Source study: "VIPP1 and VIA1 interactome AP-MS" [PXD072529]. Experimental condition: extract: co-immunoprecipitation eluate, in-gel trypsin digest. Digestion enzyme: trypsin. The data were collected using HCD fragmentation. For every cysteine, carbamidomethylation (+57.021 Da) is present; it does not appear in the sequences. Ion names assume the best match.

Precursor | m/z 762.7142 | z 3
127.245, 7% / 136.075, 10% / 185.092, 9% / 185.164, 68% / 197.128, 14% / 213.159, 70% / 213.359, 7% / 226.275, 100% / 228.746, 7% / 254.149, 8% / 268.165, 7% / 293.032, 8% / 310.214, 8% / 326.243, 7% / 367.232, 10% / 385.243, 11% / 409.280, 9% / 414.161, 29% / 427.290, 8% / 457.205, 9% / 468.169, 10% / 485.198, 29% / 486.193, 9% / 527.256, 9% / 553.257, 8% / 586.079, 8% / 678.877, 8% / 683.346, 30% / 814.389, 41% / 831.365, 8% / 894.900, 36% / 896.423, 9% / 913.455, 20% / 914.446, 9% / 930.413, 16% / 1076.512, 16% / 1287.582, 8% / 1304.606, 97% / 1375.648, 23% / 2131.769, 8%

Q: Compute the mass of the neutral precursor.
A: Mass (neutral) 2285.121 Da, computed as (m/z − 1.00728) × 3.

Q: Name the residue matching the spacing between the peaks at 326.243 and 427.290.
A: Here the gap is 101.047, a match for threonine (T) with its residue mass of 101.048.

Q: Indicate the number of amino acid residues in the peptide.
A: The peptide has 21 residues.

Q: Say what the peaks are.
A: 136.075 = imm. Y, 185.092 = int(PS), 185.164 = a_2, 213.159 = b_2, 326.243 = b_3, 409.280 = b_4-H2O, 414.161 = int(PSND), 427.290 = b_4, 485.198 = int(PSNDA), 527.256 = y_4, 683.346 = y_6, 814.389 = y_7, 894.900 = y_16^2+, 896.423 = y_8-NH3, 913.455 = y_8, 1076.512 = y_9, 1287.582 = y_11-NH3, 1304.606 = y_11, 1375.648 = y_12

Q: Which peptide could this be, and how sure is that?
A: VIITAPSNDAPMYVMGVNHEK
Match confidence: 99%

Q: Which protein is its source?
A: Glyceraldehyde-3-phosphate dehydrogenase, cytosolic (GAPC, P49644, Chlamydomonas reinhardtii), residues 120 to 140; it is shared, with other genes numbering 1.

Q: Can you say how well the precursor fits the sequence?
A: Computed m/z 762.7134, giving +1.0 ppm error.